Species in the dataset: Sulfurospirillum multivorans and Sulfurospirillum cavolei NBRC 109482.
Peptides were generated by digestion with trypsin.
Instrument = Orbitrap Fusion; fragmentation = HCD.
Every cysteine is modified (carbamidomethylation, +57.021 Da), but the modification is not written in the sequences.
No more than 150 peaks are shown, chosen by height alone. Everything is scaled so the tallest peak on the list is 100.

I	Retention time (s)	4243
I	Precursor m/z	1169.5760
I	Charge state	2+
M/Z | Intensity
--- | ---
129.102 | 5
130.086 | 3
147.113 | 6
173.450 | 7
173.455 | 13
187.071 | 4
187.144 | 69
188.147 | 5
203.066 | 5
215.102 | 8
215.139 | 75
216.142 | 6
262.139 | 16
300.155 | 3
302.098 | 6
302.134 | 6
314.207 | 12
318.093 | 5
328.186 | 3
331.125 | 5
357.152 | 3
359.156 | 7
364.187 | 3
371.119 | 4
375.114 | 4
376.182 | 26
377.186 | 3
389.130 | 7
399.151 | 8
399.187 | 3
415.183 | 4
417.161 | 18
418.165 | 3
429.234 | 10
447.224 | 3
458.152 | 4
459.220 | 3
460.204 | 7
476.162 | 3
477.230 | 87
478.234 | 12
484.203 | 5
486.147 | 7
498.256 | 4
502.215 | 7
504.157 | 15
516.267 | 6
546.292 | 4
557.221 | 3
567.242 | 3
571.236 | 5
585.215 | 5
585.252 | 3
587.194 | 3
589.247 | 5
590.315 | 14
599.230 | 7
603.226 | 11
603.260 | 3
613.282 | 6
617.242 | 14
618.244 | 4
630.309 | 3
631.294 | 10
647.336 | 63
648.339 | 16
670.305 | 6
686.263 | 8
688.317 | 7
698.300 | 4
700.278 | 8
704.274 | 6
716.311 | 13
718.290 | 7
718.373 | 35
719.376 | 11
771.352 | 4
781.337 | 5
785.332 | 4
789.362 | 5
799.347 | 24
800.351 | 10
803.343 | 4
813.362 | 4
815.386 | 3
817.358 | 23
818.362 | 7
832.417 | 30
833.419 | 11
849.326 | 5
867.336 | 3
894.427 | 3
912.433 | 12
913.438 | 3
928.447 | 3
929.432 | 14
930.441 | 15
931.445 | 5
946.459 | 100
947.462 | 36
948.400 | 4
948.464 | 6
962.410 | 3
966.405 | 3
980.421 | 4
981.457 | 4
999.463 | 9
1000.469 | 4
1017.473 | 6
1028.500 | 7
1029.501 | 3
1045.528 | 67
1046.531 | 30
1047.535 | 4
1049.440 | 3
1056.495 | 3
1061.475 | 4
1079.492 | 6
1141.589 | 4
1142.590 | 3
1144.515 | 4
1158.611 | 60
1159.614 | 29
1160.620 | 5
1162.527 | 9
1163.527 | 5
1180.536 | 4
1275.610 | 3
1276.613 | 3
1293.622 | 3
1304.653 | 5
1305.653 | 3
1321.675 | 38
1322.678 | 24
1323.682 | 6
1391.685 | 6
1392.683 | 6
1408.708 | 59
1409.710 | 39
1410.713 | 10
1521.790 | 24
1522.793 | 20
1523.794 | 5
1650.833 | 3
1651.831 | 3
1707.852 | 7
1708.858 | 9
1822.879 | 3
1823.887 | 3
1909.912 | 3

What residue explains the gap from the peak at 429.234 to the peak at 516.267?
The spacing of 87.033 matches serine (S), whose residue mass is 87.032.

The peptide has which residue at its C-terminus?
Lysine (K).

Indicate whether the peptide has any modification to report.
No, nothing to report.

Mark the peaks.
147.11  y1 +K
262.14  y2 +D
376.18  y3 +N
477.23  y4 +T
590.32  y5 +I
647.34  y6 +G
718.37  y7 +A
832.42  y8 +N
946.46  y9 +N
1045.53  y10 +V
1158.61  y11 +L
1321.68  y12 +Y
1408.71  y13 +S
1521.79  y14 +L
1650.83  y15 +E
1707.85  y16 +G
1822.88  y17 +D
1909.91  y18 +S
215.14  b2 +TI
314.21  b3 +V
429.23  b4 +D
516.27  b5 +S
631.29  b6 +D
688.32  b7 +G
817.36  b8 +E
930.44  b9 +L
1017.47  b10 +S
1180.54  b11 +Y
1293.62  b12 +L
129.10  y1-H2O
130.09  y1-NH3
359.16  y3-NH3
459.22  y4-H2O
460.20  y4-NH3
630.31  y6-NH3
815.39  y8-NH3
928.45  y9-H2O
929.43  y9-NH3
1028.50  y10-NH3
1141.59  y11-NH3
1304.65  y12-NH3
1391.69  y13-NH3
498.26  b5-H2O
613.28  b6-H2O
670.31  b7-H2O
799.35  b8-H2O
912.43  b9-H2O
999.46  b10-H2O
1162.53  b11-H2O
1275.61  b12-H2O
187.14  a2
789.36  a8
187.07  int. GE
203.07  int. DS
215.10  int. VD
300.16  int. GEL
302.10  int. DGE
302.13  int. VDS
318.09  int. DSD
328.19  int. IVD
331.13  int. TND
357.15  int. NNAG
364.19  int. LSY
375.11  int. DSDG
389.13  int. SDGE
415.18  int. DGEL
417.16  int. VDSD
188.15  a2 iso1
216.14  b2 iso1
377.19  y3 iso1
418.17  int. VDSD iso1
478.23  y4 iso1
648.34  y6 iso1
719.38  y7 iso1
800.35  b8-H2O iso1
818.36  b8 iso1
833.42  y8 iso1
913.44  b9-H2O iso1
931.45  b9 iso1
947.46  y9 iso1
948.46  y9 iso2
1000.47  b10-H2O iso1
1029.50  y10-NH3 iso1
1046.53  y10 iso1
1047.54  y10 iso2
1142.59  y11-NH3 iso1
1159.61  y11 iso1
1160.62  y11 iso2
1163.53  b11-H2O iso1
1276.61  b12-H2O iso1
1305.65  y12-NH3 iso1
1322.68  y12 iso1
1323.68  y12 iso2
1392.68  y13-NH3 iso1
1409.71  y13 iso1
1410.71  y13 iso2
1522.79  y14 iso1
1523.79  y14 iso2
1651.83  y15 iso1
1708.86  y16 iso1
1823.89  y17 iso1

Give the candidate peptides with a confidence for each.
1. TIVDSDGELSYLVNNAGITNDK (99%)

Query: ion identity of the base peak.
The annotation at m/z 946.459 is y9, which stands for the last 9 residues (NNAGITNDK), charge 1+.

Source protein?
3-oxoacyl-[acyl-carrier-protein] reductase (SMUL_2528, A0AA86DYY8, Sulfurospirillum multivorans), residues 76 to 97.

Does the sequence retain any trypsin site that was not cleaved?
Zero missed sites.

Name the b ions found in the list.
b2, b3, b4, b5, b6, b7, b8, b9, b10, b11 and b12.